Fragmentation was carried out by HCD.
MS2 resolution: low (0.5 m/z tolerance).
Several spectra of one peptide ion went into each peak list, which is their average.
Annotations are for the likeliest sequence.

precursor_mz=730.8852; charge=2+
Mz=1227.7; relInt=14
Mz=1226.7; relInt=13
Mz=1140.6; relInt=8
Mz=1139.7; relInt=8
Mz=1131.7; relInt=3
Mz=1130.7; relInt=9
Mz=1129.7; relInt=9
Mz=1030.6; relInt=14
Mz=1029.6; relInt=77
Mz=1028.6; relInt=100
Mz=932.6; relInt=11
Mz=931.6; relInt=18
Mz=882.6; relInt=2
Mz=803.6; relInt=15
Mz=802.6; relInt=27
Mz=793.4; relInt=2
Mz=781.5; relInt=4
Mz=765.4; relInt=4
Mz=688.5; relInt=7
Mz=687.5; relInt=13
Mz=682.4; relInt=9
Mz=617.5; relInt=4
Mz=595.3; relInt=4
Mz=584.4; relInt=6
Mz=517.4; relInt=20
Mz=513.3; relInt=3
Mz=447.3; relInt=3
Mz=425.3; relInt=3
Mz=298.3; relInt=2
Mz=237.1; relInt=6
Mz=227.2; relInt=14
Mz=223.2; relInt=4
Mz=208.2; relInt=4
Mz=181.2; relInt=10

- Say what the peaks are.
  517.4 y5; 687.5 y7 +AV; 802.6 y8 +D; 931.6 y9 +E; 1028.6 y10 +P; 1129.7 y11 +T; 1226.7 y12 +P; 513.3 b5-NH3; 688.5 y7 13C; 803.6 y8 13C; 932.6 y9 13C; 1029.6 y10 13C

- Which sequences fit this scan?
  YAPTPEDAVAVSLK, probability 0.99

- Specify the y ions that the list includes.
  y5, y7, y8, y9, y10, y11 and y12.

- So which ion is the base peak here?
  Assignment for m/z 1028.6: y10, i.e. the last 10 residues (PEDAVAVSLK), charge 1+.

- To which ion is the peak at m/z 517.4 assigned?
  m/z 517.4 is identified as y5, representing the last 5 residues (AVSLK), charge 1+.